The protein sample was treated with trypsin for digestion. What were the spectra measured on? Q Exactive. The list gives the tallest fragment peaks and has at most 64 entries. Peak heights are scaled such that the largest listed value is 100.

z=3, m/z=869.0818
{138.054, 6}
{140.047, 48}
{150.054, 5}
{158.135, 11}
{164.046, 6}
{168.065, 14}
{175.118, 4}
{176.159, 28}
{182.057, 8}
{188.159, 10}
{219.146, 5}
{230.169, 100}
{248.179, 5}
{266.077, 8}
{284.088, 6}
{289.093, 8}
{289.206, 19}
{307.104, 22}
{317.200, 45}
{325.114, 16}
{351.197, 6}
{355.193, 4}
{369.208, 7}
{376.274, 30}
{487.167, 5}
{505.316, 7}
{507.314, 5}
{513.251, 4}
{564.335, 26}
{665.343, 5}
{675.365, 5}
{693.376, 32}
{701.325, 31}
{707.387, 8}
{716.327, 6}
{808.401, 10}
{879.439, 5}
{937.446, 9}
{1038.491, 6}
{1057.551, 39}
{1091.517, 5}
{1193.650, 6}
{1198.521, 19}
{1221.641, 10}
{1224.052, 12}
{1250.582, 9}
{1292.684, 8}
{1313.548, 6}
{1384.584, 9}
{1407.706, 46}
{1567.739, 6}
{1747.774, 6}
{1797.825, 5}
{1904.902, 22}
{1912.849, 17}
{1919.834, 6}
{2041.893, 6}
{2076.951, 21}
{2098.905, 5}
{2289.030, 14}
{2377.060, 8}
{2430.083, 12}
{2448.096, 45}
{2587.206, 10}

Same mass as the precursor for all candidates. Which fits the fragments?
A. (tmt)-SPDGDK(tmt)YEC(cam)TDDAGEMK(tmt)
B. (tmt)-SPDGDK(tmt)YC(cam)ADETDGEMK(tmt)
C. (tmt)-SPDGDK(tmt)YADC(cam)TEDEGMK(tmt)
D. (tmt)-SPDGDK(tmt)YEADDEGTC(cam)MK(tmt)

Select C ((tmt)-SPDGDK(tmt)YADC(cam)TEDEGMK(tmt)). Totals of matched b and y ions: 13 for A, 16 for B, 23 for C and 10 for D.

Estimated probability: 99%
Peak identities:
230.169 → whole tag
1407.706 → b9
317.200 → b1
693.376 → y4
701.325 → b5
376.274 → y1
564.335 → y3
1904.902 → y12
2076.951 → y14
1198.521 → y8
289.206 → a1
1912.849 → b13
2289.030 → y16
808.401 → y5
1221.641 → b7
937.446 → y6
1384.584 → y10
707.387 → DK(tmt)YA internal
1292.684 → b8
1038.491 → y7
2041.893 → b14
1193.650 → a7
1567.739 → b10
1313.548 → y9
2098.905 → b15
507.314 → y2
675.365 → y4-H2O
1797.825 → b12